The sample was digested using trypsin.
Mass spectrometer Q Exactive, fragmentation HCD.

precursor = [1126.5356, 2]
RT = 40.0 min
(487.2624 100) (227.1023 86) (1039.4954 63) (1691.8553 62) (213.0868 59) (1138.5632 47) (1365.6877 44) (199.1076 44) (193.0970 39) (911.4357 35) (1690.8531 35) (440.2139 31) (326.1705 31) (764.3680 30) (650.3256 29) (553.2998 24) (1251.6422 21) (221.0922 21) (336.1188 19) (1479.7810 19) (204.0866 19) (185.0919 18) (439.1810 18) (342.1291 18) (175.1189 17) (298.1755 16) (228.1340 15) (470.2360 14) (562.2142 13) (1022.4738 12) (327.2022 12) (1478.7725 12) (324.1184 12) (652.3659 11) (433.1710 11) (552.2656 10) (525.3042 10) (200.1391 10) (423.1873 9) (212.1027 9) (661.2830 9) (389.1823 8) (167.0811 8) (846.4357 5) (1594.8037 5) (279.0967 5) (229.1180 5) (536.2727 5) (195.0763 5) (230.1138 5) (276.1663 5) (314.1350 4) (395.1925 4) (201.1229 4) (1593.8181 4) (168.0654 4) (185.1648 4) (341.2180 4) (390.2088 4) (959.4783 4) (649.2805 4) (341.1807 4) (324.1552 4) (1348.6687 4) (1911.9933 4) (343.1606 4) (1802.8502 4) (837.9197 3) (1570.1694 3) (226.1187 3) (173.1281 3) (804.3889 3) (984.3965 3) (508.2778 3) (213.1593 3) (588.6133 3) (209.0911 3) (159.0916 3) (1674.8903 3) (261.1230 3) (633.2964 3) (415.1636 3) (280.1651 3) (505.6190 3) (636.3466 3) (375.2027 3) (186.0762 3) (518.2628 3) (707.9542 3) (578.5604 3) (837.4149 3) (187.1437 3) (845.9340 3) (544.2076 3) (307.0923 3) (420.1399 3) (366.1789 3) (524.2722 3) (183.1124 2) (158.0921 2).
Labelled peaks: 175.1189 is y1 +R; 276.1663 is y2 +T; 390.2088 is y3 +N; 487.2624 is y4 +P; 650.3256 is y5 +Y; 764.3680 is y6 +N; 911.4357 is y7 +F; 1039.4954 is y8 +Q; 1138.5632 is y9 +V; 1251.6422 is y10 +L; 1365.6877 is y11 +N; 1478.7725 is y12 +I; 1690.8531 is y14 +PD; 845.9340 is y14 2+; 221.0922 is b2 +GY; 336.1188 is b3 +D; 433.1710 is b4 +P; 562.2142 is b5 +E; 158.0921 is y1-NH3; 470.2360 is y4-NH3; 633.2964 is y5-NH3; 1022.4738 is y8-NH3; 1348.6687 is y11-NH3; 837.4149 is y14-NH3 2+; 415.1636 is b4-H2O; 544.2076 is b5-H2O; 984.3965 is b9-NH3; 193.0970 is a2; 185.0919 is internal DP-CO; 185.1648 is internal LV-CO; 199.1076 is internal PE-CO; 200.1391 is internal IN-CO; 201.1229 is internal DI-CO; 209.0911 is internal PE-H2O; 212.1027 is internal PN; 213.0868 is internal DP; 213.1593 is internal LV; 227.1023 is internal PE; 228.1340 is internal IN; 229.1180 is internal DI; 261.1230 is internal YP; 279.0967 is internal YD; 324.1184 is internal DPE-H2O; 324.1552 is internal PEP; 326.1705 is internal PDI; 327.2022 is internal NLV; 341.2180 is internal INL; 342.1291 is internal DPE; 343.1606 is internal DIN; 375.2027 is internal VQF; 439.1810 is internal DPEP; 440.2139 is internal PDIN; 552.2656 is internal PEPDI; 553.2998 is internal PDINL; 652.3659 is internal PDINLV; 837.9197 is y14-NH3 2+ 13C; 846.4357 is y14 2+ 13C; 1479.7810 is y12 13C; 1691.8553 is y14 13C
Call: GYDPEPDINLVQFNYPNTR (almost certain)
Mods: none; Elemental formula: C101H146N26O33; Precursor mass error: +0.9 ppm; Share of listed intensity explained: 85%; Backbone bonds with an ion: 16 of 18; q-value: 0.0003; Observed mass: 2251.057 Da; Residues whose order the peaks leave open: G1-Y2, P6-D7